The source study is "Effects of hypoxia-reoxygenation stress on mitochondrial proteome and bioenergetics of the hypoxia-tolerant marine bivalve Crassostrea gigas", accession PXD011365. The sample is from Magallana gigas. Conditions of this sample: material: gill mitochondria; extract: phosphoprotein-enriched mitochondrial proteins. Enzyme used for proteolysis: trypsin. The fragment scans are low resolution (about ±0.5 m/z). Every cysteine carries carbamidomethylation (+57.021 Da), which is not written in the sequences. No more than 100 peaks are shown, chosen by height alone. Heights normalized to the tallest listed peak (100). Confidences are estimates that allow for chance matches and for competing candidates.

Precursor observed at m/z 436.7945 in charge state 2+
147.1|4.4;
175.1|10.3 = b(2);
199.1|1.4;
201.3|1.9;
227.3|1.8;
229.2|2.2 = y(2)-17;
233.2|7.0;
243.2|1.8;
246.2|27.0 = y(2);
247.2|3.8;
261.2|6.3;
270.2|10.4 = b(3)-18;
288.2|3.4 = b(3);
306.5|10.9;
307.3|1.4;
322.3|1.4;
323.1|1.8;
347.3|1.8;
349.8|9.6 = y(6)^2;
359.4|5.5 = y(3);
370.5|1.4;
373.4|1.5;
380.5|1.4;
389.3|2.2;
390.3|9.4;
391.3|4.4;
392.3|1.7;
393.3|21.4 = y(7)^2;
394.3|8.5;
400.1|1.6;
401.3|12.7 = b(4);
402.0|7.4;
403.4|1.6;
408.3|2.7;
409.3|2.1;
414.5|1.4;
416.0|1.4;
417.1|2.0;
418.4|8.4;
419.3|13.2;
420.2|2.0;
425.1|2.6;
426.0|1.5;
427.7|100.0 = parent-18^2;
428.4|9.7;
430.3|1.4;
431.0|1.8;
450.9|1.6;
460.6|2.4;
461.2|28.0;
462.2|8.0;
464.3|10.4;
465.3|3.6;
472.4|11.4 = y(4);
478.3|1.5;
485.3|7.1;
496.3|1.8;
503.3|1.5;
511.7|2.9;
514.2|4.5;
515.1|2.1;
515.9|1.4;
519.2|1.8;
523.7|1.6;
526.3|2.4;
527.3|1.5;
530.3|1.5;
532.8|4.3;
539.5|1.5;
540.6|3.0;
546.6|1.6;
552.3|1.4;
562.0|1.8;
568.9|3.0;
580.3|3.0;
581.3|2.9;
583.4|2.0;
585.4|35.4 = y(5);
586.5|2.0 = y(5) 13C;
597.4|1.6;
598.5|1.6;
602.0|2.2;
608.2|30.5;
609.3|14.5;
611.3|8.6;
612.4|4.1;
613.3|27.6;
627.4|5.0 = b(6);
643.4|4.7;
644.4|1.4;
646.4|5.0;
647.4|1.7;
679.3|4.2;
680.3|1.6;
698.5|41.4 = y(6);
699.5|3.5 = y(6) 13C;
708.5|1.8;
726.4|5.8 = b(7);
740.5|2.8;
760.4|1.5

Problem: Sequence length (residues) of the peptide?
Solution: Its length is 8 residues.

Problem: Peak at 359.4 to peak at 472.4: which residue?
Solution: Observed difference: 113.0. Matching residue: leucine or isoleucine (L/I). Residue mass: 113.1.

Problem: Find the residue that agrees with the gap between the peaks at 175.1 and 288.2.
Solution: The interval measures 113.1 and matches leucine or isoleucine (L/I), residue mass 113.1.

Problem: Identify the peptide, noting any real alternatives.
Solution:
1) SSILILVK, 0.99

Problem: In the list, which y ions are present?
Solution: y2, y3, y4, y5, y6 and y7.